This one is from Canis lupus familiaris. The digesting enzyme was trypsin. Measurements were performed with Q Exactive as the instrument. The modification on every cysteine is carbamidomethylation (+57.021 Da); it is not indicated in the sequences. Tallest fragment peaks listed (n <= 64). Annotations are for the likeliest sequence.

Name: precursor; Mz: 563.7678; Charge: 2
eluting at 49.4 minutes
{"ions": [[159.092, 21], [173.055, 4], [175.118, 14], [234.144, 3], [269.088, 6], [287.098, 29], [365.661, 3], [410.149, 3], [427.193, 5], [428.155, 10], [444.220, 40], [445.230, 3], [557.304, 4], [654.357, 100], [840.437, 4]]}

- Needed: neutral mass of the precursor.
  Result 1125.521 Da; calc: (m/z − 1.00728) × 2.

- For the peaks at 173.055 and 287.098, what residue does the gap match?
  The spacing of 114.043 matches asparagine (N), whose residue mass is 114.043.

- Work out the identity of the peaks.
  - 175.118: y(1) +R
- 444.220: y(4) +PGD
- 557.304: y(5) +I
- 654.357: y(6) +P
- 840.437: y(7) +W
- 173.055: b(2) +DG
- 287.098: b(3) +N
- 427.193: y(4)-NH3
- 269.088: b(3)-H2O
- 159.092: immonium W

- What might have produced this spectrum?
  DGNWPIPGDR (confident, 99%)

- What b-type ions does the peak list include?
  b2 and b3.

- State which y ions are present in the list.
  y1, y4, y5, y6 and y7.